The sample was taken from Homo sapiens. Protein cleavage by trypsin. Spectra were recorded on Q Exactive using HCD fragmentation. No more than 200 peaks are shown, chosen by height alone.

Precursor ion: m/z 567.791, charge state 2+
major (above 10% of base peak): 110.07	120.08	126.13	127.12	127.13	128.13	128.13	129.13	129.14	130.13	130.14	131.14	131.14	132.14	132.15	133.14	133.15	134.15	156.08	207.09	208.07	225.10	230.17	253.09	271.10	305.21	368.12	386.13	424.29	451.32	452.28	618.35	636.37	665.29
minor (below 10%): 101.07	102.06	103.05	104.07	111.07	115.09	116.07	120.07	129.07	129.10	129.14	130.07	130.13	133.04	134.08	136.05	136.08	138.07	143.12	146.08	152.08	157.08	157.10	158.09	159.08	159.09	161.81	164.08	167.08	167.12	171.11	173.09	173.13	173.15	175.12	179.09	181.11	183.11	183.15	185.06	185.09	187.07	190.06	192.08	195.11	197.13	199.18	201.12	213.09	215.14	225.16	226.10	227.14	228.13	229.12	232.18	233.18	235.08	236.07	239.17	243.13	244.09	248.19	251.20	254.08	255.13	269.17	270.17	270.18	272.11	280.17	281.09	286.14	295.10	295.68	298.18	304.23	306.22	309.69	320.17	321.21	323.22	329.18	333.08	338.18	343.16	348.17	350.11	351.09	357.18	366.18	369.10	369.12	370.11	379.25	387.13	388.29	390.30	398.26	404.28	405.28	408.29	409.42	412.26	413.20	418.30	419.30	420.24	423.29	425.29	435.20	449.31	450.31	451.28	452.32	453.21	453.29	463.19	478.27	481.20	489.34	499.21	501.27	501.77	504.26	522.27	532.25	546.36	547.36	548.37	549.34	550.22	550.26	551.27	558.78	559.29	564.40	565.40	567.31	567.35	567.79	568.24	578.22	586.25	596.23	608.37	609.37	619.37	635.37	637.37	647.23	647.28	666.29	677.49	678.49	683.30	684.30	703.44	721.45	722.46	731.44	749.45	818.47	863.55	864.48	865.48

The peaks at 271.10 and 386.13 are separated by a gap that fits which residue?
The residue matching the gap of 115.03 is asparagine (N) with deamidation, residue mass 115.03.

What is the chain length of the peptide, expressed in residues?
7 amino acid residues.

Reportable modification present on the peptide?
Yep: a TMTpro tag on the N-terminus and deamidation on N5.

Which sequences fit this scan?
#1 (+304.21)-FPSIN(+0.98)HD (0.99)

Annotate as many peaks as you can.
110.07: imm(H), 111.07: imm(H) isotope, 120.08: imm(F), 126.13: tag reporter, 127.12: tag reporter, 127.13: tag reporter, 128.13: tag reporter, 128.13: tag reporter, 129.13: tag reporter, 129.14: tag reporter, 129.14: tag reporter, 130.13: tag reporter, 130.13: tag reporter, 130.14: tag reporter, 131.14: tag reporter, 131.14: tag reporter, 132.14: tag reporter, 132.15: tag reporter, 133.14: tag reporter, 133.15: tag reporter, 134.15: tag reporter, 157.10: int(PS-CO), 167.08: int(PS-H2O), 173.13: int(SI-CO), 183.11: int(SI-H2O), 185.09: int(PS), 201.12: int(SI), 229.12: int(IN(+0.98)), 253.09: y2-H2O, 271.10: y2, 272.11: y2 isotope, 280.17: int(PSI-H2O), 298.18: int(PSI), 305.21: tag ion, 306.22: tag ion isotope, 366.18: int(IN(+0.98)H), 368.12: y3-H2O, 369.10: y3-NH3, 369.12: y3-H2O isotope, 370.11: y3-NH3 isotope, 386.13: y3, 387.13: y3 isotope, 413.20: int(PSIN(+0.98)), 424.29: a1, 425.29: a1 isotope, 452.28: b1, 453.21: int(SIN(+0.98)H), 453.29: b1 isotope, 481.20: y4-H2O, 499.21: y4, 501.27: b6 2+, 501.77: b6 2+ isotope, 549.34: b2, 550.26: int(PSIN(+0.98)H), 551.27: int(PSIN(+0.98)H) isotope, 558.78: prec-H2O 2+, 559.29: prec-H2O 2+ isotope, 567.79: prec 2+, 586.25: y5, 608.37: a3, 609.37: a3 isotope, 618.35: b3-H2O, 636.37: b3, 637.37: b3 isotope, 665.29: y6-H2O, 666.29: y6-H2O isotope, 683.30: y6, 684.30: y6 isotope, 721.45: a4, 722.46: a4 isotope, 731.44: b4-H2O, 749.45: b4, 864.48: b5, 865.48: b5 isotope

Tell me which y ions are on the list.
y2, y3, y4, y5 and y6.

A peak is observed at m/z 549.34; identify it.
At m/z 549.34 the ion is b2, which denotes the first 2 residues (FP), charge 1+.

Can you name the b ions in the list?
b1, b2, b3, b4, b5 and b6.

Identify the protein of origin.
CTP synthase 1 (CTPS1, P17812), residues 585 to 591.